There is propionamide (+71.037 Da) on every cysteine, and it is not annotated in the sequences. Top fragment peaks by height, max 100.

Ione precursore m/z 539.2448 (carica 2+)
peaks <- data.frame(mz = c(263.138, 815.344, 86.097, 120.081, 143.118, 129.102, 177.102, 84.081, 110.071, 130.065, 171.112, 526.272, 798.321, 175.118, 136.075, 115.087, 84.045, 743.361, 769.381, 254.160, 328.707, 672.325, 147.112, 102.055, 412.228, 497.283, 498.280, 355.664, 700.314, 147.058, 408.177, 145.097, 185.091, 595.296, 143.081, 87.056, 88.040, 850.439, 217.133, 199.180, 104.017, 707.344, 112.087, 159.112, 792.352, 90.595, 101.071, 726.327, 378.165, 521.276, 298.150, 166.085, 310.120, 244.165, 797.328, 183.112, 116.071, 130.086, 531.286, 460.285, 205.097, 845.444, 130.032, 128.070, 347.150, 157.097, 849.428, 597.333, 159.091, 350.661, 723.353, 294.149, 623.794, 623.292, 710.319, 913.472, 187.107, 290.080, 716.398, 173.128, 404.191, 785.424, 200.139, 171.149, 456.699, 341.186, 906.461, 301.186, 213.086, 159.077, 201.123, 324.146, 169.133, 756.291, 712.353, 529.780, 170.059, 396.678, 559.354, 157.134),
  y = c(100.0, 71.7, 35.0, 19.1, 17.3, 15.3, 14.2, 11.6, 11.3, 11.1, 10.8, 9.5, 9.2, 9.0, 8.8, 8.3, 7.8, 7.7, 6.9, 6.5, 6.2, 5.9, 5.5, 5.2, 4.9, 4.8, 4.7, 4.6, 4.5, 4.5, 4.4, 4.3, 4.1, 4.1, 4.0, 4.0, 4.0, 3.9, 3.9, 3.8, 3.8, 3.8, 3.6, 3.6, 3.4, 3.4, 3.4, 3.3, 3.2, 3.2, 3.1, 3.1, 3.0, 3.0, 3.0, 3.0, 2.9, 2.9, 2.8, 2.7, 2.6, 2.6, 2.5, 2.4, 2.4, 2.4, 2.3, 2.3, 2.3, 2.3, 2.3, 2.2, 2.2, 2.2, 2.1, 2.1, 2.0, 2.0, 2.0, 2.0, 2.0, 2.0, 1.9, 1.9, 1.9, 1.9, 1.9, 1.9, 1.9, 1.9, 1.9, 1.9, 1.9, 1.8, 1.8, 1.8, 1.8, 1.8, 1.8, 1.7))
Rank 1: RPSANCDPF 0.98
Share of listed intensity explained: 42%; Measured neutral mass: 1076.475 Da; Termini: one end was not made by the enzyme; Order taken from the database: R1-P2, S3-A4
Annotation:
* 263.138 = y2
* 815.344 = b7
* 120.081 = imm. F
* 526.272 = b5
* 798.321 = b7-NH3
* 254.160 = b2
* 672.325 = a6
* 412.228 = b4
* 498.280 = a5
* 700.314 = b6
* 408.177 = b7^2
* 87.056 = imm. N
* 88.040 = imm. D
* 112.087 = imm. R-NH3
* 378.165 = y3
* 166.085 = y1
* 797.328 = b7-H2O
* 350.661 = b6^2
* 456.699 = b8^2

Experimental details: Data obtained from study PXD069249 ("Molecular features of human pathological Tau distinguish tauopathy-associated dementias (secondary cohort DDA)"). Organism(s): Homo sapiens. Recorded for this sample: material: brain tissue, Brodmann area 39; extract: sarkosyl-insoluble fraction; clinical group: Pick's disease. Protease: trypsin. MS/MS on Q Exactive HF, fragmentation by HCD.